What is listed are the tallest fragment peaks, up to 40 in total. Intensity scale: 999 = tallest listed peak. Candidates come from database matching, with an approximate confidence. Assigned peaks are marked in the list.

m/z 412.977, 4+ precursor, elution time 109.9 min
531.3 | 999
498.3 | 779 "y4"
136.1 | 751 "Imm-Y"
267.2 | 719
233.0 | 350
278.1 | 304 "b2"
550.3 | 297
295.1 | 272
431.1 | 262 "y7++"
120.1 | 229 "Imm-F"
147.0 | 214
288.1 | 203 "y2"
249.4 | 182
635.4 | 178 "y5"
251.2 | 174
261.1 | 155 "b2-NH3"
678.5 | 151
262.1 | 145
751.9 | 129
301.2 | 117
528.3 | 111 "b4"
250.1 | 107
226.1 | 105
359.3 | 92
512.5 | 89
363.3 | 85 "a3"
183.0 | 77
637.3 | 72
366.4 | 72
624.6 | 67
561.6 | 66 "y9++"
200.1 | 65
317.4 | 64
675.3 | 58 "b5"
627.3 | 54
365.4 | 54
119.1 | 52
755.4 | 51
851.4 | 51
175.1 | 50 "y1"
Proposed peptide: YNLHFNPQHPLIR, probability 99%
PTMs: none | Chemical formula: C77H113N23O18 | Theoretical neutral mass: 1647.8634 Da | Intensity explained: 40% | Bond coverage: 8 of 12 | Order not shown by the fragments: Y1-N2, L3-H4, P7-Q8, P10-L11

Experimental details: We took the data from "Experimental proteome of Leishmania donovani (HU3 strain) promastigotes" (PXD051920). The sample originates from Leishmania donovani. Recorded for this sample: strain: HU3; material: promastigote cells; time: mid-logarithmic growth phase; medium: RPMI with 10% fetal bovine serum and hemin. Protease for the digest: trypsin. The measurements were made on LTQ Orbitrap Velos. Fragment tolerance: 0.5 m/z.